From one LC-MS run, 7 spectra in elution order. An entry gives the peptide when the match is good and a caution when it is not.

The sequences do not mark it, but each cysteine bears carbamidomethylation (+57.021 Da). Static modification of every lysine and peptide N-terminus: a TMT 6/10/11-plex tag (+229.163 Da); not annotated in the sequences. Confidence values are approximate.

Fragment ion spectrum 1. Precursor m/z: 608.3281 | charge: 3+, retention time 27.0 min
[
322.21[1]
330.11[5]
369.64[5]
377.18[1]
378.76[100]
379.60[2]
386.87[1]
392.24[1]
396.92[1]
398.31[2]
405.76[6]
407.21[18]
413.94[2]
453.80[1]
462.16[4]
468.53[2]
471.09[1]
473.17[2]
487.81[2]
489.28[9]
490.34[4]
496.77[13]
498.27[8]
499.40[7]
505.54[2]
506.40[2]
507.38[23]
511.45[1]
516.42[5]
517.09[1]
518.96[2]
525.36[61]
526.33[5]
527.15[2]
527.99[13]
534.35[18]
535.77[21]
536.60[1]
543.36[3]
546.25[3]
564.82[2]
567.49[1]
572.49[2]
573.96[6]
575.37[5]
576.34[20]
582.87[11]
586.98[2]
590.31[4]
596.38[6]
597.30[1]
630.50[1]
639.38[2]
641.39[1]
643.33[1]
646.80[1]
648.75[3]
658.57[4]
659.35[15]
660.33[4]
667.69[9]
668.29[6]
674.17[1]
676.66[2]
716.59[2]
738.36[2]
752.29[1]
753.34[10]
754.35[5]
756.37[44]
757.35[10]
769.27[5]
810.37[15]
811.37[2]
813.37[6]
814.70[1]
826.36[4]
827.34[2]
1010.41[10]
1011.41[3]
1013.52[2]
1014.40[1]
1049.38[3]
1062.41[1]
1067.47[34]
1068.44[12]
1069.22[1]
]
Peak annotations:
489.28: y2 +P[Oxidation]K
546.25: y3 +G
659.35: y4 +P[Oxidation]
330.11: y4^2
756.37: y5 +P
378.76: y5^2
813.37: y6 +G
407.21: y6^2
507.38: y8^2 +P[Oxidation]S
535.77: y9^2 +G
753.34: b6
810.37: b7 +G
405.76: b7^2
462.16: b8^2 +P[Oxidation]
1010.41: b9 +S
1067.47: b10 +G
534.35: b10^2
582.87: b11^2 +P
496.77: b9-H2O^2
525.36: b10-H2O^2
667.69: b13^2 or y12-H2O^2
490.34: y2+i
660.33: y4+i
754.35: b6+i
757.35: y5+i
811.37: b7+i
1011.41: b9+i
1068.44: b10+i
Rank 1: GPSGPQGP[Oxidation]SGPP[Oxidation]GP[Oxidation]K (prob. 75%)

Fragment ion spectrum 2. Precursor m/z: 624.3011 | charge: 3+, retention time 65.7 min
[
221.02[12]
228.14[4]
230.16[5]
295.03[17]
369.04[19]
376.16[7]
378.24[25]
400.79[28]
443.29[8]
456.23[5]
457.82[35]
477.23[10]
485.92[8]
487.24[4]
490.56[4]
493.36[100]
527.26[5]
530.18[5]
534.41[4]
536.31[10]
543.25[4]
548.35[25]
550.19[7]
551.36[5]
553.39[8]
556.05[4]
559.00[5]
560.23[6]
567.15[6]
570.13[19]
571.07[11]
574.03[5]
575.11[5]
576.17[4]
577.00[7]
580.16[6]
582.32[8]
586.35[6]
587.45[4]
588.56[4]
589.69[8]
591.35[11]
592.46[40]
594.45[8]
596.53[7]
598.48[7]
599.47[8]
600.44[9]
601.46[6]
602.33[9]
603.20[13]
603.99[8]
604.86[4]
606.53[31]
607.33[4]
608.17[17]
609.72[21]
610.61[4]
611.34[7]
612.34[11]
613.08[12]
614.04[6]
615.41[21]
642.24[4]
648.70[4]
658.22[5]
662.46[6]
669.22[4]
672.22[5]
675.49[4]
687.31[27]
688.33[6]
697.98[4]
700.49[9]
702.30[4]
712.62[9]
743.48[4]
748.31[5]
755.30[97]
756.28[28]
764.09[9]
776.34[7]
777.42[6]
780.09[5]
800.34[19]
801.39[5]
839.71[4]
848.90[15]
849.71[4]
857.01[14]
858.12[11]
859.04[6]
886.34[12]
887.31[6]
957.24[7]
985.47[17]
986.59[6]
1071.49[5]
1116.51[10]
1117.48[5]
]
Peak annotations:
456.23: y4
658.22: y6 +SN[Deamidated]
755.30: y7 +P
378.24: y7^2
886.34: y8 +M
1071.49: y10 +NA
536.31: y10^2
592.46: y11^2 +L
487.24: b3 +AAD
687.31: b5 +EA
800.34: b6 +L
400.79: b6^2
457.82: b7^2 +N
985.47: b8 +A
493.36: b8^2
1116.51: b9 +M
848.90: b15^2
688.33: b5+i
756.28: y7+i
801.39: b6+i
887.31: y8+i
986.59: b8+i
1117.48: b9+i
Rank 1: AADEALNAMPSN[Deamidated]GSHR (prob. 80%)

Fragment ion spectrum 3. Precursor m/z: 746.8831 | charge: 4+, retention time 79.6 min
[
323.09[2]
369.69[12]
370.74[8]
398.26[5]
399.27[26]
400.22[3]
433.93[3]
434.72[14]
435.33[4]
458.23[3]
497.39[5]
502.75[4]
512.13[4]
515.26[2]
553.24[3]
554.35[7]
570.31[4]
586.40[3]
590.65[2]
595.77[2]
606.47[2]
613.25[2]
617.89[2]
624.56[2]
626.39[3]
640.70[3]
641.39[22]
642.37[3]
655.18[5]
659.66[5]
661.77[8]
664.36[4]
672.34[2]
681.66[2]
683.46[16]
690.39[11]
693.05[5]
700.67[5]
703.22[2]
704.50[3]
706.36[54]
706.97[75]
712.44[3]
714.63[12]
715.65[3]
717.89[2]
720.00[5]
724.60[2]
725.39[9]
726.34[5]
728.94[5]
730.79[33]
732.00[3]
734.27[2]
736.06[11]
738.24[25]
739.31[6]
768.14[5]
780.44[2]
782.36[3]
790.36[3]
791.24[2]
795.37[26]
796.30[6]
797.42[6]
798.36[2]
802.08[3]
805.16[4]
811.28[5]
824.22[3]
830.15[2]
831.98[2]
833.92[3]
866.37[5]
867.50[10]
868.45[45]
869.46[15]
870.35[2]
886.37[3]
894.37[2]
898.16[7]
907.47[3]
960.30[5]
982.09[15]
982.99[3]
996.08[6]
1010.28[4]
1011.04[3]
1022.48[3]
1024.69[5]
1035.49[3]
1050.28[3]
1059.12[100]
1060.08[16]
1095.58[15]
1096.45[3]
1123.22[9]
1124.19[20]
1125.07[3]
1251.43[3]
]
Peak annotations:
554.35: y6
738.24: y8 +PS
369.69: y8^2
795.37: y9 +G
866.37: y10 +A
704.50: y16^2
790.36: y18^2 +GD
833.92: y19^2 +S
982.09: y23^2
1059.12: y25^2 +PG
706.36: y25^3
1123.22: y27^2 +GA
570.31: b4
399.27: b7^2 +AVG
868.45: b8 +A
434.72: b8^2
1022.48: b10 +PG
867.50: b18^2
996.08: b21^2 +GEA
1095.58: b24^2 +GAA
1124.19: b25^2 +G
641.39: b5 or y7
739.31: y8+i
796.30: y9+i
Rank 1: GIP[Oxidation]GAVGAPGPAGASGDRGEAGAAGPSGPAGPR (prob. 70%)

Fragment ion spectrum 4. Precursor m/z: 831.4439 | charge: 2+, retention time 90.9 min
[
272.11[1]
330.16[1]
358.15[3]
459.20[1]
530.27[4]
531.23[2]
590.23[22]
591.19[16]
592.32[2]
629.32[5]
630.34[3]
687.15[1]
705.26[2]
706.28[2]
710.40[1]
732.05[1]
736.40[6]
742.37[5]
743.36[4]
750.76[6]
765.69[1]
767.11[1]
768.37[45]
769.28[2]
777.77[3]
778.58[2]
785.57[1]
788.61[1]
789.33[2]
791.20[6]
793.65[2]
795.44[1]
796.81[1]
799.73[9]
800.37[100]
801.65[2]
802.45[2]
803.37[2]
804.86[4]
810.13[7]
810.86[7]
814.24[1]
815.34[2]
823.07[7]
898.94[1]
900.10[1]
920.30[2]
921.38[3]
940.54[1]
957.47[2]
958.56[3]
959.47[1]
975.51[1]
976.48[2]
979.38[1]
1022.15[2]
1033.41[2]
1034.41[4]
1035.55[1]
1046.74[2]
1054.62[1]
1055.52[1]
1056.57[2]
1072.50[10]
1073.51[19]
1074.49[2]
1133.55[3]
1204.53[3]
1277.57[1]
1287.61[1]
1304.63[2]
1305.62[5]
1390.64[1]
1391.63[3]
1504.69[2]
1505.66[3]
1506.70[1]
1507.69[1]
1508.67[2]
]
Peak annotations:
590.23: y5
358.15: b1 +Q
530.27: b3 +TA
629.32: b4 +V
742.37: b5 +I
1072.50: b8 +TNN[Deamidated]
531.23: b3+i
Rank 1: QTAVITNN[Deamidated]GFNPR (prob. 90%)
Modified residues: deamidation on N8

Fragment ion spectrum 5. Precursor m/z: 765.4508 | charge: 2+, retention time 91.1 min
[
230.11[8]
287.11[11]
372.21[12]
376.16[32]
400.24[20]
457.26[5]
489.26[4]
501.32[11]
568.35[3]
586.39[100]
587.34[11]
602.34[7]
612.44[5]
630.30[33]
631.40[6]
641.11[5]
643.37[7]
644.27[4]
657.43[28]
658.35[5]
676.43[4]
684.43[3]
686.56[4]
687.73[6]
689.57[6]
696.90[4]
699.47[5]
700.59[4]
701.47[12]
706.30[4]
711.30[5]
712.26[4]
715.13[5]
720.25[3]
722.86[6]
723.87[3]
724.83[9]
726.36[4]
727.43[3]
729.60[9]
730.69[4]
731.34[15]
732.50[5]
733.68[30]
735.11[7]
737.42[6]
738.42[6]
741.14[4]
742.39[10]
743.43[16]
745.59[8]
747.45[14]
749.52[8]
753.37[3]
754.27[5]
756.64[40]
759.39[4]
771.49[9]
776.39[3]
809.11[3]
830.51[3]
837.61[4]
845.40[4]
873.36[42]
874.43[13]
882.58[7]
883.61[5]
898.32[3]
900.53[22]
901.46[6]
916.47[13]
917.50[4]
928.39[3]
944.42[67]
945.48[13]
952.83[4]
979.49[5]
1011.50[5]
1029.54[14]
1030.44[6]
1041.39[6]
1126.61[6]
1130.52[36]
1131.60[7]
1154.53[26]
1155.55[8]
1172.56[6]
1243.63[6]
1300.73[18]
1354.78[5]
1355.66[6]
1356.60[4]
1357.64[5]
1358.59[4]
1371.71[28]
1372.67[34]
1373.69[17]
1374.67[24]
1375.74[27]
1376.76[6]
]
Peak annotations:
376.16: y1 +K
489.26: y2 +L
586.39: y3 +P
657.43: y4 +A
771.49: y5 +N
900.53: y6 +E
1029.54: y7 +E
1130.52: y8 +T
1243.63: y9 +I
287.11: b1 +G
400.24: b2 +I
501.32: b3 +T
630.30: b4 +E
759.39: b5 +E
873.36: b6 +N
944.42: b7 +A
1041.39: b8 +P
1154.53: b9 +L
568.35: y3-H2O
1011.50: y7-H2O
372.21: a2
602.34: a4
731.34: a5
845.40: a6
916.47: a7
1126.61: a9
756.64: p-H2O^2
587.34: y3+i
631.40: b4+i
658.35: y4+i
874.43: b6+i
901.46: y6+i
945.48: b7+i
1030.44: y7+i
1131.60: y8+i
1155.55: b9+i
Rank 1: GITEENAPLK (prob. 99%)
Modified residues: only the fixed ones

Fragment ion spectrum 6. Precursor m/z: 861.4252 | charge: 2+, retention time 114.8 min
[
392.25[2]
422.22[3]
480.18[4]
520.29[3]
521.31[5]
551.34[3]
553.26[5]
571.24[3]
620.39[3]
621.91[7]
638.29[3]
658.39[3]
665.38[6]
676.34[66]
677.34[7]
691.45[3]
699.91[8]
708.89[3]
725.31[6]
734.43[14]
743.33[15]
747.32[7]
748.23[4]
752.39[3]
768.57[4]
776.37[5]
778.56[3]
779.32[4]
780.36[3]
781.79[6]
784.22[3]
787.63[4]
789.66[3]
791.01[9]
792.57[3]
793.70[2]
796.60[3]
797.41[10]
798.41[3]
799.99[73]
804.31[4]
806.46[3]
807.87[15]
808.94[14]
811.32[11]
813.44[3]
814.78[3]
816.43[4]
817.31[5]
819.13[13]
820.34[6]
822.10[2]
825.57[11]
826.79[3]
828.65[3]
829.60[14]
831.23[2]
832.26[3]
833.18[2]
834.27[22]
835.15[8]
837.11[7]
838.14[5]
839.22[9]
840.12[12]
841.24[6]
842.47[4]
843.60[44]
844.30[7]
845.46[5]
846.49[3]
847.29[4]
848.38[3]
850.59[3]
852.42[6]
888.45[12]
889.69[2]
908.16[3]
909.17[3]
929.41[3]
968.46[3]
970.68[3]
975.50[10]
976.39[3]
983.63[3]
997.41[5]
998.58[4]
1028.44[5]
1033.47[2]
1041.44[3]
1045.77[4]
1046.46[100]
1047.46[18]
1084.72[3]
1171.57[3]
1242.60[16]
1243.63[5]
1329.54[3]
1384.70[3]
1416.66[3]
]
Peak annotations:
480.18: y5
676.34: y7 +PV
747.32: y8 +A
834.27: y9 +S
997.41: y10 +Y
1171.57: y12 +SS
551.34: b3 +SAY
638.29: b4 +S
725.31: b5 +S
888.45: b6 +Y
975.50: b7 +S
1046.46: b8 +A
1242.60: b10 +PV
1329.54: b11 +S
1416.66: b12 +S
658.39: y7-H2O
816.43: y9-H2O
620.39: b4-H2O
1028.44: b8-H2O
677.34: y7+i
835.15: y9+i
976.39: b7+i
1047.46: b8+i
1243.63: b10+i
Rank 1: SAYSSYSAPVSSSLS (prob. 99%)
Modified residues: only the fixed ones

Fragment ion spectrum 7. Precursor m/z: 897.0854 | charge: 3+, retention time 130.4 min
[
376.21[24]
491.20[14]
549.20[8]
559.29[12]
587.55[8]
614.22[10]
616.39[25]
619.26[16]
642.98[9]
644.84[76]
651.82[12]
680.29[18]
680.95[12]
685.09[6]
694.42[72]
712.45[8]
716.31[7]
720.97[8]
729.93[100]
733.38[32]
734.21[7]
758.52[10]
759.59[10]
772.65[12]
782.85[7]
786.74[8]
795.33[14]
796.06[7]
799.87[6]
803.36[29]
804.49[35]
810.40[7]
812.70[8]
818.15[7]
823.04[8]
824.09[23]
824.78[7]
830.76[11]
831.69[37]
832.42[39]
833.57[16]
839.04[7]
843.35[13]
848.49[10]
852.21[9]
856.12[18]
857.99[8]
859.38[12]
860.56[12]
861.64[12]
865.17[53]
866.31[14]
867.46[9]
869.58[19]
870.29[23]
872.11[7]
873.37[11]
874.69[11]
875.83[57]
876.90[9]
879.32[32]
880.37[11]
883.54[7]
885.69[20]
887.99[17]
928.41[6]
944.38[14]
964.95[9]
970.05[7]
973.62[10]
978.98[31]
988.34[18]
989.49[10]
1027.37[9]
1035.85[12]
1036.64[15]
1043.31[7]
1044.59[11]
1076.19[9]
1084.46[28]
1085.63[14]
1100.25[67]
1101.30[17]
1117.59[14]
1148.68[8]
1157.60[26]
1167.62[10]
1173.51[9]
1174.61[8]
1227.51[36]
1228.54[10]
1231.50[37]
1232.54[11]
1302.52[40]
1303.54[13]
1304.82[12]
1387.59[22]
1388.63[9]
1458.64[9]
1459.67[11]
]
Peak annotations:
376.21: y1 +K
491.20: y2 +D
619.26: y3 +Q
733.38: y4 +N
1027.37: y6 +MY
1084.46: y7 +G
1302.52: y9 +AM[Oxidation]
651.82: y9^2
758.52: y12^2 +GGV
786.74: y13^2 +G
712.45: b4
859.38: b5 +F
988.34: b6 +E
1117.59: b7 +E
559.29: b7^2
644.84: b10^2 +GGG
1387.59: b11 +V
694.42: b11^2
803.36: b13^2 +AM[Oxidation]
831.69: b14^2 +G
978.98: b16^2 +MY
1035.85: b17^2 +N
1100.25: b18^2 +Q
1157.60: b19^2 +D
716.31: y4-NH3
970.05: b16-H2O^2
1148.68: b19-H2O^2
616.39: b9^2 or y8^2
729.93: y11^2 or b12^2
1231.50: y8 or b9
1458.64: y11 or b12
734.21: y4+i
1085.63: y7+i
1303.54: y9+i
1388.63: b11+i
Rank 1: MVHDFEEGGGVAM[Oxidation]GMYNQDK (prob. 90%); MVHDFEEGGGVAMGM[Oxidation]YNQDK (prob. 10%)
The site of the modification is ambiguous.
Modified residues: oxidation on M13

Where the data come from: The sample was sourced from Mus musculus. The peptides come from proteins digested with trypsin. Instrument = Orbitrap Fusion Lumos; fragmentation = CID. Low-resolution MS/MS; allow 0.5 m/z on fragment masses.